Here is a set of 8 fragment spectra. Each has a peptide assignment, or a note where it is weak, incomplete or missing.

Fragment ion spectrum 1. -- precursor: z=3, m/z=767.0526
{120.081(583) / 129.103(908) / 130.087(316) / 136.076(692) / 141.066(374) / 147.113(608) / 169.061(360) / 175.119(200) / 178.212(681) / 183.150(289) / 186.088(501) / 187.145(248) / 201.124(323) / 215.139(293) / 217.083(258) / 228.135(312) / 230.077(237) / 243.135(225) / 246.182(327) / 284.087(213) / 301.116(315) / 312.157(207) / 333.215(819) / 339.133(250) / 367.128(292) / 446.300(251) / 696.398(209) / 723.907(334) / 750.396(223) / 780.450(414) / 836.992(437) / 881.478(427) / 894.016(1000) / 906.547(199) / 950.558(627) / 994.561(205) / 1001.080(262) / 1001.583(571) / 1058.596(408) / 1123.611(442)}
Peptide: unidentified
Neutral mass: 2298.136 Da

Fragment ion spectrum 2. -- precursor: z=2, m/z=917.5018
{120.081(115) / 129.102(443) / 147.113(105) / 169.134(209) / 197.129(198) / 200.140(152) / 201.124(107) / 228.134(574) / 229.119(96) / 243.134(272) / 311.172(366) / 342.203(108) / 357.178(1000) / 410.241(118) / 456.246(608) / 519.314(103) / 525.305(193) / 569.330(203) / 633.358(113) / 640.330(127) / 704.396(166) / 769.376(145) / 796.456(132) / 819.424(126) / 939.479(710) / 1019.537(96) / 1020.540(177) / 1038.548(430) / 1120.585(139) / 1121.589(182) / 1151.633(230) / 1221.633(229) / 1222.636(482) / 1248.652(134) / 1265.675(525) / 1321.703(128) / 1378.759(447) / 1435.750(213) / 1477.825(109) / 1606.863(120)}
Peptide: (ac)-AIEVLNLVGLEDSKYK selected as M+1
Confidence: 0.99
Elemental formula: C83H137N19O27
Calculated monoisotopic mass: 1831.9931 Da
Bond coverage: 11 of 15
Neutral mass: 1832.989 Da (M+1 peak)
Marked peaks:
129.102: y1-H2O
147.113: y1
342.203: IEV internal
456.246: EVLN internal
525.305: y4
640.330: y5
769.376: y6
939.479: y8
1020.540: y9-H2O
1038.548: y9
1151.633: y10
1248.652: y11-NH3
1265.675: y11
1378.759: y12
1477.825: y13
1606.863: y14

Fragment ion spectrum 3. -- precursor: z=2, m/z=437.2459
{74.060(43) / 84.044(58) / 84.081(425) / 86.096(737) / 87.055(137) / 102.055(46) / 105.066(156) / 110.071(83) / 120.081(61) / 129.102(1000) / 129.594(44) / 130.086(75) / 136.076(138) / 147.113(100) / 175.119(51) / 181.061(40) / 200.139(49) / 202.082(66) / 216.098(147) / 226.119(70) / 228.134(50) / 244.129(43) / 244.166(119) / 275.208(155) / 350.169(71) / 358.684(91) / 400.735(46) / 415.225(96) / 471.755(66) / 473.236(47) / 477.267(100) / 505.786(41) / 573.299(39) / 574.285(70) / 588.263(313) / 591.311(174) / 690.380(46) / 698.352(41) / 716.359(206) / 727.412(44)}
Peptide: KALW(ox)N(deam)PK
Confidence: 0.95
Elemental formula: C41H64N10O11
Calculated monoisotopic mass: 872.4756 Da
Bond coverage: 3 of 6
Neutral mass: 872.477 Da
Marked peaks:
84.081: K-NH3 immonium
86.096: L/I immonium
129.102: y1-H2O
130.086: y1-NH3
147.113: y1
200.139: b2
244.166: y2

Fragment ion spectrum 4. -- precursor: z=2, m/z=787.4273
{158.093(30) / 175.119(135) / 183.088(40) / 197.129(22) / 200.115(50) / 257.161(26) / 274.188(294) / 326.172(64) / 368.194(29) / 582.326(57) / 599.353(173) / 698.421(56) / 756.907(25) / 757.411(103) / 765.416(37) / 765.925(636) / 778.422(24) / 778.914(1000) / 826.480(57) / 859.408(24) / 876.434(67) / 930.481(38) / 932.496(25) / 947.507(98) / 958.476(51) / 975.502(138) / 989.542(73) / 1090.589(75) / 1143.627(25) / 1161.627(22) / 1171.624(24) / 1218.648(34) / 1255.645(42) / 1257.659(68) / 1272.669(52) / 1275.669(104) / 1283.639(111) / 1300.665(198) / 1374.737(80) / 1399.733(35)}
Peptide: (ac)-RVGGATYQVPVEVR selected as M+1
Confidence: 0.99
Elemental formula: C69H113N21O21
Calculated monoisotopic mass: 1571.8420 Da
Bond coverage: 11 of 13
Neutral mass: 1572.840 Da (M+1 peak)
Marked peaks:
158.093: y1-NH3
175.119: y1
257.161: y2-NH3
274.188: y2
326.172: PVE internal
582.326: y5-NH3
599.353: y5
698.421: y6
778.422: precursor-NH3(2+)
778.914: precursor-NH3(2+) iso1
826.480: y7
989.542: y8
1090.589: y9
1143.627: y10-H2O
1161.627: y10
1218.648: y11
1257.659: y12-H2O
1275.669: y12
1374.737: y13

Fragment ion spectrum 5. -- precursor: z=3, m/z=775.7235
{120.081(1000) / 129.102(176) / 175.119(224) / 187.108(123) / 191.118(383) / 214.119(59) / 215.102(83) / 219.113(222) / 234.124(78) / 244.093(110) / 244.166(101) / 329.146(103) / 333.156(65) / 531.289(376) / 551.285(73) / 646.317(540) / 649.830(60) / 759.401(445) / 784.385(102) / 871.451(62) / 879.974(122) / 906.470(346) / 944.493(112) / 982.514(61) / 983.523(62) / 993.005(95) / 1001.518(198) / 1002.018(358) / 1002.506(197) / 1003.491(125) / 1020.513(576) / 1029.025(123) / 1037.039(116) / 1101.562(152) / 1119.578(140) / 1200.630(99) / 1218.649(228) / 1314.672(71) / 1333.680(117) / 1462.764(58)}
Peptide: not identified
Neutral mass: 2324.149 Da

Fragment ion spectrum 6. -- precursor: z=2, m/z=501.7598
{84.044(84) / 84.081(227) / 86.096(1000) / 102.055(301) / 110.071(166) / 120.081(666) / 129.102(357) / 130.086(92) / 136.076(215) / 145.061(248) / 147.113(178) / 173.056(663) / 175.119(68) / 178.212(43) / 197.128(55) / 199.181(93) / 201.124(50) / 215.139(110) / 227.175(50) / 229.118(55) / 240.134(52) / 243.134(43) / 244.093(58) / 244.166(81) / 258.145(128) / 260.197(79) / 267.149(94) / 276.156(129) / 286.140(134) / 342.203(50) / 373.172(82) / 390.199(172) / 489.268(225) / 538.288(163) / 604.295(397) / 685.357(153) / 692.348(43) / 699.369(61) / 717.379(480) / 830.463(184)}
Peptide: (ac)-EILDVNEK selected as M+1
Confidence: 0.99
Elemental formula: C43H72N10O17
Calculated monoisotopic mass: 1000.5077 Da
Bond coverage: 7 of 7
Neutral mass: 1001.505 Da (M+1 peak)
Marked peaks:
84.044: E-H2O immonium
84.081: K-NH3 immonium
86.096: L/I immonium
102.055: E immonium
129.102: y1-H2O
130.086: y1-NH3
147.113: y1
199.181: IL-CO internal
201.124: LD-CO internal
227.175: IL internal
229.118: LD internal
244.093: NE internal
258.145: y2-H2O
276.156: y2
342.203: ILD internal
373.172: y3-NH3
390.199: y3
489.268: y4
604.295: y5
699.369: y6-H2O
717.379: y6
830.463: y7

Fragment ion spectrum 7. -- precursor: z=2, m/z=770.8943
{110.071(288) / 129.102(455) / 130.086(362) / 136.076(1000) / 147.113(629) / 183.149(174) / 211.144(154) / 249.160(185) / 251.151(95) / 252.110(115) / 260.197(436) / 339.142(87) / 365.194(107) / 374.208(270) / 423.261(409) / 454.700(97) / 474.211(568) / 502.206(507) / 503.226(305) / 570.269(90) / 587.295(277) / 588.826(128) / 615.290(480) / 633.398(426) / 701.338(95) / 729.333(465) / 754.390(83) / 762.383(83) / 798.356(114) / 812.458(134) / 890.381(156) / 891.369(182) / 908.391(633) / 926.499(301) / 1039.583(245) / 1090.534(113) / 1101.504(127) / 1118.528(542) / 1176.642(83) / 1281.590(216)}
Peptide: unassigned
Neutral mass: 1539.774 Da

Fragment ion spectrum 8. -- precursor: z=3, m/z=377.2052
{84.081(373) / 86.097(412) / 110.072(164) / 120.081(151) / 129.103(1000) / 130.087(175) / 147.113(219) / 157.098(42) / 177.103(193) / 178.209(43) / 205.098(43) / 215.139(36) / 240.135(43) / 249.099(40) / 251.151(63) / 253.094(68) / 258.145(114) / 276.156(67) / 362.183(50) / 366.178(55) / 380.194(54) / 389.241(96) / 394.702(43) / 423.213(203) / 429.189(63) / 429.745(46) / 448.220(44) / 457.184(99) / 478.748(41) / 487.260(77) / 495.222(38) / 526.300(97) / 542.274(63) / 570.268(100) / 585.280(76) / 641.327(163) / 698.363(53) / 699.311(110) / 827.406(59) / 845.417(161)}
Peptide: (ac)-LKGFDHLEK selected as M+1
Confidence: 0.90
Elemental formula: C52H81N13O15
Calculated monoisotopic mass: 1127.5975 Da
Bond coverage: 8 of 8
Neutral mass: 1128.594 Da (M+1 peak)
Marked peaks:
84.081: K-NH3 immonium
86.097: L/I immonium
110.072: H immonium
120.081: F immonium
129.103: y1-H2O
130.087: y1-NH3
147.113: y1
177.103: GF-CO internal
205.098: GF internal
251.151: HL internal
253.094: DH internal
258.145: y2-H2O
276.156: y2
362.183: HLE-H2O internal
366.178: DHL internal
380.194: HLE internal
389.241: y3
394.702: y6(2+)
423.213: y7(2+)
448.220: KGFD internal
457.184: GFDH internal
478.748: y8-NH3(2+)
487.260: y8(2+)
495.222: DHLE internal
526.300: y4
641.327: y5
827.406: y7-H2O
845.417: y7

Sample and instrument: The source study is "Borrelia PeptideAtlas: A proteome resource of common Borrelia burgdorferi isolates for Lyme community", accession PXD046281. The sample comes from Borreliella burgdorferi.